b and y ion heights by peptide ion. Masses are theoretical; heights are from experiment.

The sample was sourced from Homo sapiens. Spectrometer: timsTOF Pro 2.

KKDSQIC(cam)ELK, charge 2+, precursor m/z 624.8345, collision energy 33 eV
m/z 662.354, intensità 730 (y5)
m/z 700.399, intensità 999 (b6)
m/z 877.445, intensità 692 (y7)
m/z 989.472, intensità 615 (b8)
m/z 992.472, intensità 480 (y8)
m/z 1120.567, intensità 826 (y9)

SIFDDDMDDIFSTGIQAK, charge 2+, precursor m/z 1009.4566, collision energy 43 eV
m/z 346.208, intensità 278 (y3)
m/z 463.219, intensità 126 (b4)
m/z 516.314, intensità 126 (y5)
m/z 578.246, intensità 139 (b5)
m/z 617.362, intensità 683 (y6)
m/z 693.273, intensità 126 (b6)
m/z 704.394, intensità 531 (y7)
m/z 851.462, intensità 316 (y8)
m/z 964.546, intensità 455 (y9)
m/z 1054.367, intensità 405 (b9)
m/z 1079.573, intensità 152 (y10)
m/z 1167.451, intensità 126 (b10)
m/z 1194.600, intensità 999 (y11)
m/z 1325.641, intensità 354 (y12)
m/z 1440.667, intensità 582 (y13)
m/z 1670.721, intensità 303 (y15)

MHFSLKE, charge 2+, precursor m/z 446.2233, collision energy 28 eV
m/z 269.107, intensità 825 (b2)
m/z 416.175, intensità 709 (b3)
m/z 476.271, intensità 999 (y4)
m/z 503.207, intensità 550 (b4)
m/z 623.340, intensità 203 (y5)

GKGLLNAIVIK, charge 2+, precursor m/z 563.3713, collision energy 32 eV
m/z 356.229, intensità 471 (b4)
m/z 359.265, intensità 436 (y3)
m/z 469.313, intensità 517 (b5)
m/z 472.349, intensità 551 (y4)
m/z 543.386, intensità 517 (y5)
m/z 583.356, intensità 436 (b6)
m/z 654.393, intensità 609 (b7)
m/z 657.429, intensità 850 (y6)
m/z 767.477, intensità 999 (b8)
m/z 770.513, intensità 609 (y7)
m/z 866.546, intensità 253 (b9)
m/z 883.598, intensità 115 (y8)
m/z 940.619, intensità 562 (y9)